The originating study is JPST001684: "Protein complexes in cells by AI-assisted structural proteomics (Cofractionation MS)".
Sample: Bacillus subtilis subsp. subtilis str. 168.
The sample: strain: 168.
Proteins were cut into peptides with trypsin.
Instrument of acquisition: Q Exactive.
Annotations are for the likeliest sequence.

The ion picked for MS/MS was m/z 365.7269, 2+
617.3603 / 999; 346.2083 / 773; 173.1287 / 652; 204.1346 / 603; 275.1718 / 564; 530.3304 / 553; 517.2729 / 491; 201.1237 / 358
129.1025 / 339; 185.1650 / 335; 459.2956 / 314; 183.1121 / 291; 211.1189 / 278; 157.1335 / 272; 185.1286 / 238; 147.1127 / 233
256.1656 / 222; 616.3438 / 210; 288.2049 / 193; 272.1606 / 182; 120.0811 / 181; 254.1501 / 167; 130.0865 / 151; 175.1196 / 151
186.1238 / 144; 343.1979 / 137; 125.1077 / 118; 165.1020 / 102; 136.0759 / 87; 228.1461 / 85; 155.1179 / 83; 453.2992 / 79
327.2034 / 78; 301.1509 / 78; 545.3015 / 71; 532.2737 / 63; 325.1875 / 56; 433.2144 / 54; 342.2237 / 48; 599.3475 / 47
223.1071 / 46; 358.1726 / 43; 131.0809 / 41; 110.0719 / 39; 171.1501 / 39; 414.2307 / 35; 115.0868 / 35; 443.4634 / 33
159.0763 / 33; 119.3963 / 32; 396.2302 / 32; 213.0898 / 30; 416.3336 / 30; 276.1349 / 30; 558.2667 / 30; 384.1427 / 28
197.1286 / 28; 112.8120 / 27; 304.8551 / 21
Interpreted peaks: 617.36 = y7+; 346.21 = y4+; 173.13 = a2+; 204.13 = y2+; 275.17 = y3+; 530.33 = y6+; 201.12 = b2+; 129.10 = y1-H2O+; 459.30 = y5+; 183.11 = b2-H2O+; 157.13 = int(AI-CO); 185.13 = int(AI); 147.11 = y1+; 256.17 = int(AIA); 272.16 = b3+; 254.15 = b3-H2O+; 130.09 = y1-NH3+; 186.12 = y2-H2O+; 343.20 = int(SAIA); 327.20 = int(AIAA); 599.35 = y7-H2O+; 131.08 = int(SA-CO); 159.08 = int(SA)
Plausible peptides:
#1 LSAIAAGK, 99%
Chemical formula: C32H59N9O10
Monoisotopic mass: 729.4385 Da
Mass error: +1.0 ppm
Matched intensity: 69%
Cleavages seen: 7 of 7
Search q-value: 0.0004
Protein: DNA topoisomerase 3 (topB, P96583)
Position in protein: 568-575
Observed mass: 729.439 Da
Residues whose order the peaks leave open: none